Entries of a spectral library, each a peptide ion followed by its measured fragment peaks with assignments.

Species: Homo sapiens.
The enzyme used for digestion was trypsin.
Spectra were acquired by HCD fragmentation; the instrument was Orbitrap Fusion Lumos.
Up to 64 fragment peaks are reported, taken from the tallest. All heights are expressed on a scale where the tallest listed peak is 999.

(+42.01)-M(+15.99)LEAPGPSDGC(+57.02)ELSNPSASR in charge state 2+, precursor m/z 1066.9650
```
155.081 <43> = PG internal
157.097 <27>
162.058 <40> = a_1
175.119 <72> = y_1
178.406 <680>
178.413 <183>
178.416 <30>
181.299 <36>
190.053 <659> = b_1
215.139 <36> = LE-28 internal
243.134 <296> = LE internal
262.151 <97> = y_2
268.165 <25>
300.119 <46> = PSD internal
303.137 <274> = b_2
314.171 <284> = LEA internal
321.155 <40>
333.188 <52> = y_3
339.166 <40> = PGPS internal
357.140 <40> = GPSD internal
368.181 <29> = b_3-64
404.185 <33> = a_3
432.180 <198> = b_3
436.181 <27>
454.193 <171> = PGPSD internal
500.246 <49> = y_5-17
503.217 <30> = b_4
517.272 <499> = y_5
614.290 <27> = y_6-17
631.315 <146> = y_6
718.347 <193> = y_7
730.318 <38>
738.822 <106> = y_14^2+
739.323 <202>
767.333 <34> = y_15^2+
767.834 <64>
800.287 <56>
807.354 <86>
815.859 <265> = y_16^2+
816.361 <576>
831.431 <148> = y_8
851.879 <74>
913.371 <62>
960.473 <87> = y_9
1096.435 <27>
1097.433 <35>
1114.445 <73>
1120.503 <57> = y_10
1177.524 <439> = y_11
1292.552 <105> = y_12
1293.553 <120> = y_12 isotope
1379.583 <54> = y_13
1380.584 <78> = y_13 isotope
1476.636 <115> = y_14
1477.638 <162> = y_14 isotope
1533.658 <113> = y_15
1534.659 <184> = y_15 isotope
1612.701 <49> = y_16-18
1613.699 <103>
1630.710 <456> = y_16
1631.712 <999>
1701.747 <53> = y_17
1702.746 <119>
1820.868 <29>
```
Confidence in the match: 0.99

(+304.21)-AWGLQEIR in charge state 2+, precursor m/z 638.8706
```
110.071 <20>
123.954 <25>
124.065 <27>
124.623 <23>
124.734 <21>
158.093 <39> = y_1-17
175.119 <267> = y_1
178.404 <113>
178.411 <226>
230.170 <69>
233.180 <28>
258.109 <41>
262.151 <34>
271.177 <66> = y_2-17
288.203 <510> = y_2
305.215 <62> = intact tag
323.226 <27>
348.257 <62> = a_1
366.722 <53>
376.252 <189> = b_1
417.246 <26> = y_3
428.215 <23> = GLQE internal
451.321 <60>
485.251 <22> = WGLQ internal
495.273 <26>
545.305 <28> = y_4
562.332 <80> = b_2
564.340 <29>
566.347 <29>
614.294 <22>
619.353 <213> = b_3
629.867 <33> = precursor-18^2+
632.869 <23>
704.443 <51> = a_4
715.410 <83> = y_6
732.437 <197> = b_4
832.500 <25> = a_5
860.495 <140> = b_5
884.463 <33> = y_7-17
901.489 <212> = y_7
961.543 <42> = a_6
972.524 <91>
989.538 <333> = b_6
1029.546 <21>
1044.561 <70>
1047.570 <130>
1097.576 <30>
1098.573 <101>
1101.582 <39>
1102.590 <60>
1104.591 <93>
1114.600 <256>
1115.597 <923>
1116.597 <999>
1119.607 <577>
1120.611 <665>
1121.614 <955>
1142.594 <28>
1143.592 <59>
1145.596 <58>
1146.598 <59>
1148.604 <60>
1149.608 <60>
1150.612 <65>
```
Confidence in the match: 0.99

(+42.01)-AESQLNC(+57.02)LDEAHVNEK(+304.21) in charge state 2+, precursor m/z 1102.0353
```
110.071 <71> = Imm-H
114.055 <51> = b_1
159.092 <50>
178.408 <999>
178.414 <42>
199.071 <36>
216.098 <45>
230.113 <102>
230.170 <56>
243.097 <78> = b_2
251.150 <47>
305.215 <62> = intact tag
312.119 <79> = b_3-18
317.145 <44>
327.130 <40>
330.129 <91> = b_3
347.156 <37>
364.234 <53>
388.163 <42> = LNC(+57.02) internal
388.288 <42>
440.179 <44> = b_4-18
451.320 <110> = y_1
458.188 <130> = b_4
515.227 <53>
522.240 <135>
571.272 <85> = b_5
580.363 <67> = y_2
589.774 <36>
603.771 <155>
639.289 <87>
694.406 <283> = y_3
713.346 <51>
755.877 <62>
793.474 <155> = y_4
812.417 <39>
845.345 <54> = b_7
873.945 <38>
913.948 <35>
915.411 <34>
930.533 <166> = y_5
981.487 <39>
1001.572 <53> = y_6
1002.572 <65> = y_6 isotope
1043.471 <88>
1094.021 <66>
1112.598 <42> = y_7-18
1130.612 <42> = y_7
1178.538 <37>
1206.532 <85>
1227.630 <39> = y_8-18
1246.639 <91>
1277.570 <120>
1359.724 <42>
1410.587 <36> = b_12
1411.595 <81>
1463.651 <43>
1491.697 <37>
1518.755 <38> = y_10
1519.750 <58> = y_10 isotope
1633.803 <78>
1746.882 <53>
1753.750 <35>
1822.378 <69>
1886.292 <50>
```
Confidence in the match: 0.99